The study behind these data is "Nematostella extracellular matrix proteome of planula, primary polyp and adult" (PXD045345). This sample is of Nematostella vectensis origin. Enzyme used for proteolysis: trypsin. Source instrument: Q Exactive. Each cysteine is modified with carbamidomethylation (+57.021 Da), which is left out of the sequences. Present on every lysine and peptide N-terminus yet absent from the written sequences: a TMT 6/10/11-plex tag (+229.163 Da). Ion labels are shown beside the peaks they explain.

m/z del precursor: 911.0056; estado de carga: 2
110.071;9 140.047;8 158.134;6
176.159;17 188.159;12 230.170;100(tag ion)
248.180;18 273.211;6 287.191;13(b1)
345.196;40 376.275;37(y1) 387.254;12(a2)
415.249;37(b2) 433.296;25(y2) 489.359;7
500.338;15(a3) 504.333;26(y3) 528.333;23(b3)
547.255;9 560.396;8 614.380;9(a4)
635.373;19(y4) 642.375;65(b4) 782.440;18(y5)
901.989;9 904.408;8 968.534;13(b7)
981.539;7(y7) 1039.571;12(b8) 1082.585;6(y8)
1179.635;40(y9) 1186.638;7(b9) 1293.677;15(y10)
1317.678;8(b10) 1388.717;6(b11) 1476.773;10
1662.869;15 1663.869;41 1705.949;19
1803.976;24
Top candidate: GQLNPTQAFMAGK, firm
PTMs: only the fixed ones
Elemental formula: C75[13C]8H135N19[15N]2O22S
Error: -3.0 ppm
Bond coverage: 12 of 12
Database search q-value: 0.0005
Order not shown by the fragments: none